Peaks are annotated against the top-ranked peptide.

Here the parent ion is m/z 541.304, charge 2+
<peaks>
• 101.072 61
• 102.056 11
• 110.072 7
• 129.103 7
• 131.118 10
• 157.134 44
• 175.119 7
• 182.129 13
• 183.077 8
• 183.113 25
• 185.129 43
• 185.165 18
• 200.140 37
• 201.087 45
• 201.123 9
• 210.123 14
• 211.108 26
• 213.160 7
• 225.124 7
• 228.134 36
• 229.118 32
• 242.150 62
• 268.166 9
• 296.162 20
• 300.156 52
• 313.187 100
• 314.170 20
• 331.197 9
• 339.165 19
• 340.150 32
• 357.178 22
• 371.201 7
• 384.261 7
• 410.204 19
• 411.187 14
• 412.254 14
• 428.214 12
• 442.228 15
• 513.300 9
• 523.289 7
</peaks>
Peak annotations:
a(1) 101.072
H immonium 110.072
y(1)-H2O 129.103
a(2) 200.140
b(2)-H2O 210.123
b(2)-NH3 211.108
b(2) 228.134
int LAD 300.156
y(3) 371.201
a(4) 384.261
b(4) 412.254
Suggested sequence: QVIALADHSK
Confidence in the match: 0.90
Elemental formula: C47H80N14O15
Theoretical neutral mass: 1080.5928 Da

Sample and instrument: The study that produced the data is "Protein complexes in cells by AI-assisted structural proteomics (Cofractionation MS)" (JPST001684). The sample material stems from Bacillus subtilis subsp. subtilis str. 168. The enzyme used for digestion was trypsin. The mass spectrometer used for acquisition was Q Exactive.